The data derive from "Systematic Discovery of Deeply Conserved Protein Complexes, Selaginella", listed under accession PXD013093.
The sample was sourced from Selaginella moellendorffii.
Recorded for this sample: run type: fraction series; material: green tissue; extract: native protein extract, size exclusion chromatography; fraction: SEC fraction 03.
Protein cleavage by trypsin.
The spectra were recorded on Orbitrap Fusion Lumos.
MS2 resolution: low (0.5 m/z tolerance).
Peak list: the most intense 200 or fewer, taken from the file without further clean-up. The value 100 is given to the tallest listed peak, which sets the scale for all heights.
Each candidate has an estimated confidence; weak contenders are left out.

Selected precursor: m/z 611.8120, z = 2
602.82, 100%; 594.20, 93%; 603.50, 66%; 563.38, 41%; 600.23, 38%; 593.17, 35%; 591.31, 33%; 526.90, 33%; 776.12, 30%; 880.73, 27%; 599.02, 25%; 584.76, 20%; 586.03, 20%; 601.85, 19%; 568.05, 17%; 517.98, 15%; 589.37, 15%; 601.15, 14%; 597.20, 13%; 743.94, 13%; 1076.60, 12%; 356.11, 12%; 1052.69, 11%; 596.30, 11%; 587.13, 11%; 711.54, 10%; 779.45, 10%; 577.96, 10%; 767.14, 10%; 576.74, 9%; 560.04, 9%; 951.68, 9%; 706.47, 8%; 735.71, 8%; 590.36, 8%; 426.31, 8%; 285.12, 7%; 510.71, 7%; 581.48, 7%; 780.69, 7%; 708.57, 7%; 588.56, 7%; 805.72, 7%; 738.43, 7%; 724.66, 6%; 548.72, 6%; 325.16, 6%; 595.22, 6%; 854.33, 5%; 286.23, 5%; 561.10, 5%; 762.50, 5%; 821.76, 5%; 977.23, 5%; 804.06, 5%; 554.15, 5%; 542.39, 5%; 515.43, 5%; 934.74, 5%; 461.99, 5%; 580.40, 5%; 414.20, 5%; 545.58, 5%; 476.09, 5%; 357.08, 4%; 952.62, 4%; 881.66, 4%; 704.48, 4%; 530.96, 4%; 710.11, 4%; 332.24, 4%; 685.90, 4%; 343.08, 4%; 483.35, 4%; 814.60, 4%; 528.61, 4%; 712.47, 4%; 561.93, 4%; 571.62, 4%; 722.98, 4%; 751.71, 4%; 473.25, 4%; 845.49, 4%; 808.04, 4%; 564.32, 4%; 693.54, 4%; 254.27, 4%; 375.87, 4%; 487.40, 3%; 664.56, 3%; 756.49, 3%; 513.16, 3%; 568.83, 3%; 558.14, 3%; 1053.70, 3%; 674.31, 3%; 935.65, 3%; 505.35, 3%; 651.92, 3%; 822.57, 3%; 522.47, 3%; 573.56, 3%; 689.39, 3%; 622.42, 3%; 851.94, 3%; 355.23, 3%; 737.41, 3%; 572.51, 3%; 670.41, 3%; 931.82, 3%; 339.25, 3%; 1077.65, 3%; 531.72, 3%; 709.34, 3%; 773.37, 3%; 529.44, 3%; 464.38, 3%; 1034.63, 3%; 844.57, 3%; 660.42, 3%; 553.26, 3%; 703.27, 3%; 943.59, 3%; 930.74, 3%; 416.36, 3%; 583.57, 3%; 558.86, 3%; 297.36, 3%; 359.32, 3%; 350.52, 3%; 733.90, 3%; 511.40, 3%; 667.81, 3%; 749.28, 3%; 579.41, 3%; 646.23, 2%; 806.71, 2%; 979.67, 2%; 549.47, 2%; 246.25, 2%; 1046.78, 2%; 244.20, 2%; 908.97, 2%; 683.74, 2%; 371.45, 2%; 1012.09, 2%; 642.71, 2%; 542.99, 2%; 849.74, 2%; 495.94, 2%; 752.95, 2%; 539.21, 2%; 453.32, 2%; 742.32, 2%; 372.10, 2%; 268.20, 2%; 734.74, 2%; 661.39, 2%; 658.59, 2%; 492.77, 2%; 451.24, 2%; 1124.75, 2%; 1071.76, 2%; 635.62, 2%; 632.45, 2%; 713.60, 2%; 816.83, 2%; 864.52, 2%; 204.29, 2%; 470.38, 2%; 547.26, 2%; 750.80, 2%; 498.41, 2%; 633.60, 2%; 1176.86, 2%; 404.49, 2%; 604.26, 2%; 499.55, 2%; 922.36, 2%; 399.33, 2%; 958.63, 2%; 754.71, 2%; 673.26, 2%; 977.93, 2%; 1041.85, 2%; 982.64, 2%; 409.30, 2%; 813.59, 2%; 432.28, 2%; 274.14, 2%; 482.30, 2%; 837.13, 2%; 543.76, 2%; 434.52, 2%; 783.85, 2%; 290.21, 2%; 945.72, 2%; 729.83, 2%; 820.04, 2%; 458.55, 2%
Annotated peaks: 246.25 y2+, 254.27 b3-H2O+, 426.31 b5-H2O+, 517.98 y10-H2O++, 526.90 y10++, 563.38 y5+, 564.32 y5+ isotope, 602.82 prec-H2O++, 660.42 b7+, 779.45 y7+, 880.73 y8+, 881.66 y8+ isotope, 951.68 y9+, 952.62 y9+ isotope, 1052.69 y10+, 1053.70 y10+ isotope, 1076.60 b11+, 1077.65 b11+ isotope
Leading candidate: GITATDTSTEVK [0.99]
Modifications: none
Chemical formula: C50H87N13O22
Calculated monoisotopic mass: 1221.6089 Da
Precursor error: +0.5 ppm
Share of listed intensity explained: 22%
From protein: Cullin-associated NEDD8-dissociated protein 1 (SELMODRAFT_142797, D8QSE9)
Species: Selaginella moellendorffii
Precursor neutral mass: 1221.609 Da
Residues the ladder does not order: G1-I2, D6-T7, S8-E10